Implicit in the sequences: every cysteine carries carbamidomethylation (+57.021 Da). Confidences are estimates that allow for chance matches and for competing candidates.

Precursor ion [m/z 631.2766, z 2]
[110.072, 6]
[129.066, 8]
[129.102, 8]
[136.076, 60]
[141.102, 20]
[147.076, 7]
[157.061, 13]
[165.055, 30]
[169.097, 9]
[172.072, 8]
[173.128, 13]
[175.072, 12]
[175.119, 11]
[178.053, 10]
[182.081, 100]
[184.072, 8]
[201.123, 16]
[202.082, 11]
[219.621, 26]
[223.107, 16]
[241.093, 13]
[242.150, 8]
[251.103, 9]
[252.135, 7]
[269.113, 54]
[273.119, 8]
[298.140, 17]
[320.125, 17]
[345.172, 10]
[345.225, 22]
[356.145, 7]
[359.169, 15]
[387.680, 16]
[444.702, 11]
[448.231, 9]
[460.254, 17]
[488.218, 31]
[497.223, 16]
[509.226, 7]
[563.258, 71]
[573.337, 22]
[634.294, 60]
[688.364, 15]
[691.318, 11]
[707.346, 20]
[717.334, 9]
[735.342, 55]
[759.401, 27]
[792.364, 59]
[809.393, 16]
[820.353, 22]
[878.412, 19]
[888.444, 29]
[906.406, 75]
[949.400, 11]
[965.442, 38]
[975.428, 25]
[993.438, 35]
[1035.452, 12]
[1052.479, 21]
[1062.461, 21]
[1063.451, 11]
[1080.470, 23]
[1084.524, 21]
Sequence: RGSFDATGNSSY
How sure: confident
PTMs: none
Bonds covered: 8 of 11
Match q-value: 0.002
Termini: one end was not made by the enzyme
Order not shown by the fragments: R1-F4
Matched peaks: y1 at 182.081, y2 at 269.113, y3 at 356.145, b4 at 448.231, b5 at 563.258, b6 at 634.294, b7 at 735.342, b8 at 792.364, b9 at 906.406, b10 at 993.438, b10++ at 497.223, b11 at 1080.470, y2-H2O at 251.103, b7-H2O at 717.334, b7-H2O++ at 359.169, b8-H2O++ at 387.680, b9-H2O++ at 444.702, b10-H2O at 975.428, b10-H2O++ at 488.218, b11-H2O at 1062.461, b11-NH3 at 1063.451, a7 at 707.346, a9 at 878.412, a10 at 965.442, a11 at 1052.479, internal-SS-CO at 147.076, internal-SS-H2O at 157.061, internal-GN at 172.072, internal-SS at 175.072, internal-NS-H2O at 184.072, internal-NS at 202.082, internal-TGN at 273.119, imm. Y at 136.076

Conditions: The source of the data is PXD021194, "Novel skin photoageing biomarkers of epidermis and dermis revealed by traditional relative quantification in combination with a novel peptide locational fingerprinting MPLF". The material is from Homo sapiens. Conditions of this sample: material: skin epidermis. Digestion was done with trypsin. MS/MS on Q Exactive, fragmentation by HCD.